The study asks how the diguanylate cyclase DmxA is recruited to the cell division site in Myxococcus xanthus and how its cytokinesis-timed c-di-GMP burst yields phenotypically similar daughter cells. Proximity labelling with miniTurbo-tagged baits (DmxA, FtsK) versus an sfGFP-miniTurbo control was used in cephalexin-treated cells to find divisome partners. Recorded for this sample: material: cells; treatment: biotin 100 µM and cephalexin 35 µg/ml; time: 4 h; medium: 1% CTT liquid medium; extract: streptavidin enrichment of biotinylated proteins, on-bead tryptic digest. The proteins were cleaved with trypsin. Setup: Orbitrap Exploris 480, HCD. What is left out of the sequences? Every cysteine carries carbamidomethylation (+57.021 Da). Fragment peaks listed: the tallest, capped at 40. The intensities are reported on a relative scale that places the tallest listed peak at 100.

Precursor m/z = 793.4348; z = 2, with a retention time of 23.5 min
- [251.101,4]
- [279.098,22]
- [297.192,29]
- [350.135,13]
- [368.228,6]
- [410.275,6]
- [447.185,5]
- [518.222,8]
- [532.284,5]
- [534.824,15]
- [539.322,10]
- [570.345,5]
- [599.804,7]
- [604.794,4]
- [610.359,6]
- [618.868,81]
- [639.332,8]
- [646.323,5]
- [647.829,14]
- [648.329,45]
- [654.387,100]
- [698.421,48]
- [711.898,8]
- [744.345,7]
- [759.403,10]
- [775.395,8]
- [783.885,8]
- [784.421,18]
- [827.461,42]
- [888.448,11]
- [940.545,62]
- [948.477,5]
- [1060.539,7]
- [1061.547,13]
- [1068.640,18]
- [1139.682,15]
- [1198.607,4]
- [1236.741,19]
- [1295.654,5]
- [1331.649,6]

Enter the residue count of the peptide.
14 residues.

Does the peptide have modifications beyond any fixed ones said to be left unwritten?
Modifications to report: none.

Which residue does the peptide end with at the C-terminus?
Arginine [R].

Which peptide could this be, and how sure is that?
1. YDAPAKLEPALLER (99%)

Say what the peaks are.
m/z 251.101: a2
m/z 279.098: b2
m/z 297.192: int. PAK
m/z 350.135: b3
m/z 368.228: int. APAK
m/z 410.275: int. PAKL
m/z 447.185: b4
m/z 518.222: b5
m/z 534.824: y9^2
m/z 539.322: int. PAKLE
m/z 570.345: y10^2
m/z 610.359: y11-NH3^2
m/z 618.868: y11^2
m/z 646.323: b6
m/z 654.387: y12^2
m/z 698.421: y6
m/z 711.898: y13^2
m/z 759.403: b7
m/z 784.421: parent-H2O^2
m/z 827.461: y7
m/z 888.448: b8
m/z 940.545: y8
m/z 1068.640: y9
m/z 1139.682: y10
m/z 1236.741: y11

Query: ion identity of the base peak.
Peak m/z 654.387 -> y12^2: the last 12 residues (APAKLEPALLER), charge 2+.

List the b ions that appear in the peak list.
b2, b3, b4, b5, b6, b7 and b8.

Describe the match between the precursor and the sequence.
theoretical_mz=793.4329; error=+2.5 ppm.